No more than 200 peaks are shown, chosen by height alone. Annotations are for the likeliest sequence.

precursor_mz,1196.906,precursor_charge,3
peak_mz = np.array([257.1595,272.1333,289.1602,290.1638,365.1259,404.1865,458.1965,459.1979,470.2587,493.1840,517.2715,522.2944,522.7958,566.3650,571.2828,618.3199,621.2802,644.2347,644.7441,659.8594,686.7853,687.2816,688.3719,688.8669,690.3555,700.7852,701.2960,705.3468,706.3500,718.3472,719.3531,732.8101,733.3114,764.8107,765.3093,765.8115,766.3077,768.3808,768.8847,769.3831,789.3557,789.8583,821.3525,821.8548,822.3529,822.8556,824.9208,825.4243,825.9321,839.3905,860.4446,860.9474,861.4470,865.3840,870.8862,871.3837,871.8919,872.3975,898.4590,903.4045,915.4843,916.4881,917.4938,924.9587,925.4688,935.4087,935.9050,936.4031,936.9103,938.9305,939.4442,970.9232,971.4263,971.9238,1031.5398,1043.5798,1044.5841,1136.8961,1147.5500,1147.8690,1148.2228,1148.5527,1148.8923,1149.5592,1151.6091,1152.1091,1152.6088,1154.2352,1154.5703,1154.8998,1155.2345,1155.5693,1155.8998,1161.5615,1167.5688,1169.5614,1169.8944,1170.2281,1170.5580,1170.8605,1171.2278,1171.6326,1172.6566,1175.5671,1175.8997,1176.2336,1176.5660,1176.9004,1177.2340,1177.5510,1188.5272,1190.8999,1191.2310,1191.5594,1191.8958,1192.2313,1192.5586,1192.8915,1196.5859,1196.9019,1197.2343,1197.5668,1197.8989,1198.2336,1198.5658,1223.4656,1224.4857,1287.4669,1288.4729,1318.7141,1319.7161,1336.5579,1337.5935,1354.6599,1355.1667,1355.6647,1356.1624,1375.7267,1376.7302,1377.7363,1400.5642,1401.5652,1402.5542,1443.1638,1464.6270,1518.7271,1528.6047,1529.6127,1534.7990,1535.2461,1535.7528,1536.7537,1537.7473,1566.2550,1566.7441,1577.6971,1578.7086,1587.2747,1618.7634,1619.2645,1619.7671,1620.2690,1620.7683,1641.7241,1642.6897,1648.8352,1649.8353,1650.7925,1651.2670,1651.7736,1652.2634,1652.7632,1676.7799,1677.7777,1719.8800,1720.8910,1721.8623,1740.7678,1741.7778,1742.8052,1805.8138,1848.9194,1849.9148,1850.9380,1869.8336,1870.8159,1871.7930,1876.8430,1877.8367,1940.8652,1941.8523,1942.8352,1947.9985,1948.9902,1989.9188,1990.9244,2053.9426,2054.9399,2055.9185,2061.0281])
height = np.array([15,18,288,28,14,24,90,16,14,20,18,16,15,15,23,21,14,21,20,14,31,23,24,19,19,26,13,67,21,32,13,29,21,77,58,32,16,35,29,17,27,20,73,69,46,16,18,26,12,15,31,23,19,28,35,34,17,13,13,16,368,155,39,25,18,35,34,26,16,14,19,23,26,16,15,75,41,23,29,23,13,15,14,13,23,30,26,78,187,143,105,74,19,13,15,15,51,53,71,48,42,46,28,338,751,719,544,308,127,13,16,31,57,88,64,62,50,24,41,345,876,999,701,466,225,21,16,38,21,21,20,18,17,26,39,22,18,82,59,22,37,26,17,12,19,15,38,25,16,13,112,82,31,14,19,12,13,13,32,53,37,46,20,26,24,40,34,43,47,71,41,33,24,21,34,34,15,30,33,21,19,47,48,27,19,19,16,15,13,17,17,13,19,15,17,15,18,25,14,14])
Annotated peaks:
289.16 → y2 +NR
404.19 → y3 +D
517.27 → y4 +L
618.32 → y5 +T
705.35 → y6 +S
915.48 → y8 +PI
1043.58 → y9 +K
522.29 → y9++
1171.63 → y10 +Q
1318.71 → y11 +F
659.86 → y11++
1375.73 → y12 +G
688.37 → y12++
1535.75 → y13 +C(cam)
768.38 → y13++
1648.84 → y14 +L
824.92 → y14++
1719.88 → y15 +A
860.44 → y15++
1848.92 → y16 +E
924.96 → y16++
1948.00 → y17 +V
2061.03 → y18 +L
1151.61 → y20++ +IQ
1566.26 → y26++
458.20 → b4
571.28 → b5 +L
718.35 → b6 +F
865.38 → b7 +M(ox)
1287.47 → b10 +C(cam)M(ox)D
644.23 → b10++
1400.56 → b11 +I
700.79 → b11++
1528.60 → b12 +Q
764.81 → b12++
1641.72 → b13 +L
821.35 → b13++
1740.77 → b14 +V
870.89 → b14++
1869.83 → b15 +E
935.41 → b15++
1940.87 → b16 +A
970.92 → b16++
2053.94 → b17 +L
1337.59 → b22++
1650.79 → b28++
272.13 → y2-NH3
898.46 → y8-NH3
1518.73 → y13-NH3
1223.47 → b10-CH4SO
1336.56 → b11-CH4SO
1464.63 → b12-CH4SO
1577.70 → b13-CH4SO
1676.78 → b14-CH4SO
1805.81 → b15-CH4SO
1876.84 → b16-CH4SO
1989.92 → b17-CH4SO
690.36 → a6
1175.57 → precursor-CH4SO+++
1190.90 → precursor-H2O+++
1196.90 → precursor+++
257.16 → QK internal
365.13 → C(cam)GF internal
470.26 → DIQL internal
493.18 → C(cam)GFQ internal
290.16 → y2 iso1
459.20 → b4 iso1
522.80 → y9++ iso1
644.74 → b10++ iso1
688.87 → y12++ iso1
701.30 → b11++ iso1
706.35 → y6 iso1
719.35 → b6 iso1
765.31 → b12++ iso1
765.81 → b12++ iso2
766.31 → b12++ iso3
768.88 → y13++ iso1
769.38 → y13++ iso2
821.85 → b13++ iso1
822.35 → b13++ iso2
822.86 → b13++ iso3
825.42 → y14++ iso1
825.93 → y14++ iso2
860.95 → y15++ iso1
861.45 → y15++ iso2
871.38 → b14++ iso1
871.89 → b14++ iso2
872.40 → b14++ iso3
916.49 → y8 iso1
917.49 → y8 iso2
925.47 → y16++ iso1
935.91 → b15++ iso1
936.40 → b15++ iso2
936.91 → b15++ iso3
971.43 → b16++ iso1
971.92 → b16++ iso2
1044.58 → y9 iso1
1152.11 → y20++ iso1
1152.61 → y20++ iso2
1175.90 → precursor-CH4SO+++ iso1
1176.23 → precursor-CH4SO+++ iso2
1176.57 → precursor-CH4SO+++ iso3
1191.23 → precursor-H2O+++ iso1
1191.56 → precursor-H2O+++ iso2
1191.90 → precursor-H2O+++ iso3
1197.23 → precursor+++ iso1
1197.57 → precursor+++ iso2
1197.90 → precursor+++ iso3
1224.49 → b10-CH4SO iso1
1288.47 → b10 iso1
1319.72 → y11 iso1
1376.73 → y12 iso1
1377.74 → y12 iso2
1401.57 → b11 iso1
1402.55 → b11 iso2
1529.61 → b12 iso1
1536.75 → y13 iso1
1537.75 → y13 iso2
1566.74 → y26++ iso1
1578.71 → b13-CH4SO iso1
1649.84 → y14 iso1
1651.27 → b28++ iso1
1651.77 → b28++ iso2
1652.26 → b28++ iso3
1677.78 → b14-CH4SO iso1
1720.89 → y15 iso1
1741.78 → b14 iso1
1742.81 → b14 iso2
1849.91 → y16 iso1
1850.94 → y16 iso2
1870.82 → b15 iso1
1871.79 → b15 iso2
1877.84 → b16-CH4SO iso1
1941.85 → b16 iso1
1942.84 → b16 iso2
1948.99 → y17 iso1
1990.92 → b17-CH4SO iso1
2054.94 → b17 iso1
2055.92 → b17 iso2
Peptide candidates:
1) RGEDLFM(ox)C(cam)M(ox)DIQLVEALC(cam)GFQKPISTLDNR	99%
Modified residues: oxidation on M7, carbamidomethylation on C8, oxidation on M9 and carbamidomethylation on C18; Bond coverage: 22 of 29; Source protein: DnaJ homolog subfamily A member 1 (DNAJA1, P31689); Taxon: Homo sapiens

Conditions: Sample organism: Homo sapiens. Exosome lysates or anti-FLAG immunoprecipitates separated by SDS-PAGE, Coomassie-stained, gel slices in-gel trypsin digested; nano C18 reverse-phase 120 min gradient on Q Exactive Plus, top-15 HCD data-dependent acquisition.